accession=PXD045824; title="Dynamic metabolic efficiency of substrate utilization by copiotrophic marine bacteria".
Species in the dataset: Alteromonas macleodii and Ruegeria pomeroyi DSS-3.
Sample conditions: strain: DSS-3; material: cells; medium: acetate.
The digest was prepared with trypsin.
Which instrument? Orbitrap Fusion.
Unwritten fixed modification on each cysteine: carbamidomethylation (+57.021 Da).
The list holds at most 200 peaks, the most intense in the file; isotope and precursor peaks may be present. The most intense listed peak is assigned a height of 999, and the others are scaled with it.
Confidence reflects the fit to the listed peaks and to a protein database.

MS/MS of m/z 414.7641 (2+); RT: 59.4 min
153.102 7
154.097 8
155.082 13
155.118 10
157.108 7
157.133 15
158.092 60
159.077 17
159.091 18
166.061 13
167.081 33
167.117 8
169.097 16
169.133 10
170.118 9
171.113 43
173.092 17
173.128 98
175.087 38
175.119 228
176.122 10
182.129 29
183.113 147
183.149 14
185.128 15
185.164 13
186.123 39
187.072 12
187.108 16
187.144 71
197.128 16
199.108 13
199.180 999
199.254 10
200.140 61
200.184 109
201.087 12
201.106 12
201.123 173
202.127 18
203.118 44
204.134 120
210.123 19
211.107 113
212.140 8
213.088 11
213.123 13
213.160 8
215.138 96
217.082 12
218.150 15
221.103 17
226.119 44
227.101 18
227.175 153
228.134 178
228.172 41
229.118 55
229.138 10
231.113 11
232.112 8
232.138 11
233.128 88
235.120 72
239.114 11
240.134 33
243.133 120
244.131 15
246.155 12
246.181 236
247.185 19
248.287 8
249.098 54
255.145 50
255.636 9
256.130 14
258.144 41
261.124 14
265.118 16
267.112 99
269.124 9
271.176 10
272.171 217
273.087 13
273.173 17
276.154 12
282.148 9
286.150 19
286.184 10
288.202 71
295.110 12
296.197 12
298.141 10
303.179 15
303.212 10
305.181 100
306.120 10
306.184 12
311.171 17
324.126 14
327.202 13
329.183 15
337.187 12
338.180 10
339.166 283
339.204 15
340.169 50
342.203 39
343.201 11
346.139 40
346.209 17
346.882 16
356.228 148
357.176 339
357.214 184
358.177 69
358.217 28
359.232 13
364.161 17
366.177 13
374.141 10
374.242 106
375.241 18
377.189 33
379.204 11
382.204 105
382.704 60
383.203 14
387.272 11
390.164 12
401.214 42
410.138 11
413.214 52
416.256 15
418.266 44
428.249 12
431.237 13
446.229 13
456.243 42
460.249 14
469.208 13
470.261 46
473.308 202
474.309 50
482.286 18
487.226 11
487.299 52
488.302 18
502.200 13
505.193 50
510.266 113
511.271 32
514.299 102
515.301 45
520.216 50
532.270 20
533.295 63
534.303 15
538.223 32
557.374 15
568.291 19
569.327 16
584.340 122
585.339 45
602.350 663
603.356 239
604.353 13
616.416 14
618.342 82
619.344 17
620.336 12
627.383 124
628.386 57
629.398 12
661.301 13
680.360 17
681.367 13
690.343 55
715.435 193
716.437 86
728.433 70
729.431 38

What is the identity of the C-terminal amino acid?
Residue: lysine (K).

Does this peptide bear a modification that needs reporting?
No modifications to list.

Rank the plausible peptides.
{"LIEVQVK": 0.99}

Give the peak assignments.
a2 = 199.180, a2 iso1 = 200.184, b2 = 227.175, y2-H2O = 228.172, y2 = 246.181, y2 iso1 = 247.185, int. VQV = 327.202, int. EVQ-H2O = 339.166, int. EVQ-H2O iso1 = 340.169, int. IEV = 342.203, y3-H2O = 356.228, int. EVQ = 357.176, y3-NH3 = 357.214, int. EVQ iso1 = 358.177, y3-NH3 iso1 = 358.217, y3 = 374.242, y3 iso1 = 375.241, int. EVQV = 456.243, int. IEVQ = 470.261, y4 = 473.308, y4 iso1 = 474.309, y5-H2O = 584.340, y5-H2O iso1 = 585.339, y5 = 602.350, y5 iso1 = 603.356, y6 = 715.435, y6 iso1 = 716.437